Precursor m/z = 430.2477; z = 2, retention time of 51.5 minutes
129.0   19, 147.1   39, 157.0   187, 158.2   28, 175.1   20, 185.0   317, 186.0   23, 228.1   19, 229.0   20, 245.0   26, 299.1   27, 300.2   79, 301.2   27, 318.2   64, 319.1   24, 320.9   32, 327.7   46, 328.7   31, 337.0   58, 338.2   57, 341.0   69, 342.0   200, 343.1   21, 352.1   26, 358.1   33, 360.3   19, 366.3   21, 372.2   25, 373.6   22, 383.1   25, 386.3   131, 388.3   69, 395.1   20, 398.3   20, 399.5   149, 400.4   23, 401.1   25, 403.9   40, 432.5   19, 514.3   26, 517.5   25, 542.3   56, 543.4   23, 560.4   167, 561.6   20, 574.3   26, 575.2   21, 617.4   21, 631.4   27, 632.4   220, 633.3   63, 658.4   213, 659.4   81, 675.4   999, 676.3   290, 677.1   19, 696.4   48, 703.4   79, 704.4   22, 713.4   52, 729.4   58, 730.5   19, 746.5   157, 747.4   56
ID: LADEIK(carb)K - 0.90
Theoretical neutral mass: 858.4811 Da
Mass error: -0.3 ppm
Share of listed intensity explained: 58%
Backbone bonds with an ion: 5 of 6
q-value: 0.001
Neutral mass: 858.481 Da
Marked peaks: 675.4 -> y5, 185.0 -> b2, 676.3 -> y5 M+1, 658.4 -> y5-NH3, 157.0 -> a2, 560.4 -> y4, 746.5 -> y6, 659.4 -> y5-NH3 M+1, 300.2 -> b3, 318.2 -> y2, 729.4 -> y6-NH3, 747.4 -> y6 M+1, 713.4 -> b6, 696.4 -> b6-NH3, 147.1 -> y1, 561.6 -> y4 M+1, 730.5 -> y6-NH3 M+1

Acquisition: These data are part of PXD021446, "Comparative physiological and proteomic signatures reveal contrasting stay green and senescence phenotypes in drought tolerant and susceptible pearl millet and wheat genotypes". The study covers Triticum aestivum and [Pennisetum] glaucum subsp. monodii. SDS/phenol protein extraction, SDS-PAGE pre-fractionation, in-gel trypsin digestion; 1 µg peptides on EASY-Spray C18 50 cm column, 90 min gradient, nESI-MS/MS on LTQ Orbitrap Elite, top-20 CID data-dependent acquisition; NSAF label-free quantification. Conditions of this sample: extract: total protein, SDS-PAGE pre-fractionated, in-gel tryptic digest. Proteins were digested with trypsin. Acquisition details: instrument LTQ Orbitrap Elite, fragmentation CID. Fragment masses are of low resolution, good to about 0.5 m/z.